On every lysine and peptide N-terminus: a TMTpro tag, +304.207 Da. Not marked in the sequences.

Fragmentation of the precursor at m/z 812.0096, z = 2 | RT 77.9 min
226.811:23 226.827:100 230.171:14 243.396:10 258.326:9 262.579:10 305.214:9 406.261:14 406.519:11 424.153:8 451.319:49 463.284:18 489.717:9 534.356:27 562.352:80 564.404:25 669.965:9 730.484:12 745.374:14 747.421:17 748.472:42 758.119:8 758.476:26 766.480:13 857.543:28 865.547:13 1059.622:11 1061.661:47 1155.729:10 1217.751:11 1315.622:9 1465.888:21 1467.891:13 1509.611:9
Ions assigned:
- whole tag, 305.214
- b1, 406.261
- y1, 451.319
- b2, 463.284
- a3, 534.356
- b3, 562.352
- y2, 564.404
- y3-H2O, 748.472
- b5, 758.476
- y3, 766.480
- b6, 857.543
- y4, 865.547
- b7, 1059.622
- y6, 1061.661
- y8, 1217.751
Candidates:
* TGVPVVW[Oxidation]IK [0.90]
Modifications: oxidation on W7
Molecular formula: C65[13C]14H129N13[15N]4O18
Share of listed intensity explained: 57%
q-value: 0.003
Order taken from the database: P4-V5

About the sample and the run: The protease used was trypsin. These spectra were measured on Orbitrap Fusion Lumos.